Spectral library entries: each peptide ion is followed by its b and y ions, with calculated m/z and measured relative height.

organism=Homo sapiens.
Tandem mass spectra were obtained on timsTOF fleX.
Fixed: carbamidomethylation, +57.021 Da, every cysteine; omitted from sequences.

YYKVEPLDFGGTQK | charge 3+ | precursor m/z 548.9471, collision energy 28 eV
(683.340 | 723) <b_5>
(865.441 | 154) <y_8>
(893.477 | 169) <b_7>
(962.494 | 354) <y_9>
(1008.504 | 1000) <b_8>
(1091.537 | 185) <y_10>

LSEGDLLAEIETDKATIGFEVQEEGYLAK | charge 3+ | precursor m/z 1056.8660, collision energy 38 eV
(680.361 | 233) <y_6>
(792.401 | 101) <y_14++>
(809.404 | 488) <y_7>
(843.925 | 388) <b_16++>
(891.967 | 403) <y_16++>
(900.467 | 1000) <b_17++>
(928.462 | 78) <b_9>
(928.978 | 93) <b_18++>
(937.463 | 783) <y_8>
(949.481 | 457) <y_17++>
(1000.005 | 171) <y_18++>
(1002.512 | 357) <b_19++>
(1036.531 | 395) <y_9>
(1041.546 | 341) <b_10>
(1064.526 | 295) <y_19++>
(1067.034 | 744) <b_20++>
(1116.568 | 380) <b_21++>
(1121.068 | 372) <y_20++>
(1165.573 | 209) <y_10>
(1170.589 | 240) <b_11>
(1180.597 | 78) <b_22++>

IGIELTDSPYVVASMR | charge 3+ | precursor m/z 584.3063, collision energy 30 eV
(819.414 | 907) <y_15++>
(825.429 | 133) <y_7>
(922.482 | 440) <y_8>
(926.483 | 453) <b_9>
(1009.514 | 600) <y_9>
(1089.546 | 1000) <b_10>

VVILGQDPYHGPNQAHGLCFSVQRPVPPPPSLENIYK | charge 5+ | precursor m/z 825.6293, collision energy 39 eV
(482.261 | 552) <y_8++>
(779.430 | 276) <y_6>
(795.407 | 1000) <b_15++>
(866.462 | 414) <y_7>
(892.447 | 621) <b_17++>
(917.515 | 609) <y_16++>
(961.031 | 575) <y_17++>
(963.515 | 816) <y_8>
(1034.565 | 138) <y_18++>
(1060.567 | 598) <y_9>
(1157.620 | 425) <y_10>
(1276.668 | 425) <b_12>

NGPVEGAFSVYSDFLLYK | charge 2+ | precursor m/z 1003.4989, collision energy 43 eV
(625.294 | 385) <b_7>
(859.394 | 188) <b_9>
(885.472 | 353) <y_7>
(958.463 | 451) <b_10>
(1048.535 | 1000) <y_8>
(1121.526 | 524) <b_11>
(1147.603 | 271) <y_9>
(1234.635 | 820) <y_10>

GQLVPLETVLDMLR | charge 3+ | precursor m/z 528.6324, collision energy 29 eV
(847.471 | 586) <y_7>
(937.535 | 333) <b_9>
(976.513 | 1000) <y_8>
(1089.597 | 333) <y_9>
(1165.646 | 373) <b_11>

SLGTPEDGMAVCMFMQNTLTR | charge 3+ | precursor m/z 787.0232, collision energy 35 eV
(732.400 | 271) <y_6>
(757.336 | 580) <b_8>
(863.440 | 430) <y_7>
(888.377 | 888) <b_9>
(959.414 | 701) <b_10>
(1000.938 | 1000) <y_17++>
(1010.509 | 832) <y_8>
(1051.462 | 439) <y_18++>
(1058.482 | 523) <b_11>
(1218.513 | 729) <b_12>

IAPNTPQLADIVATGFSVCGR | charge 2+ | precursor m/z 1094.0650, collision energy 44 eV
(883.409 | 643) <y_8>
(906.504 | 262) <b_9>
(954.446 | 1000) <y_9>
(1021.531 | 500) <b_10>
(1053.515 | 643) <y_10>
(1134.615 | 714) <b_11>

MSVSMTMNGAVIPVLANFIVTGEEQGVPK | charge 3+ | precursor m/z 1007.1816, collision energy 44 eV
(709.370 | 227) <y_13++>
(801.430 | 195) <y_15++>
(843.421 | 94) <y_8>
(899.491 | 352) <y_17++>
(939.373 | 86) <b_9>
(944.468 | 1000) <y_9>
(956.033 | 414) <y_18++>
(1010.410 | 445) <b_10>
(1043.537 | 570) <y_10>
(1069.596 | 430) <y_21++>
(1109.479 | 516) <b_11>
(1126.618 | 94) <y_22++>
(1156.621 | 391) <y_11>
(1351.698 | 383) <y_26++>

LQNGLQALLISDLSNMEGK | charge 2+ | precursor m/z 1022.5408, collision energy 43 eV
(778.376 | 59) <y_7>
(838.478 | 314) <b_8>
(893.403 | 580) <y_8>
(951.562 | 260) <b_9>
(980.435 | 1000) <y_9>
(1064.646 | 402) <b_10>
(1093.519 | 385) <y_10>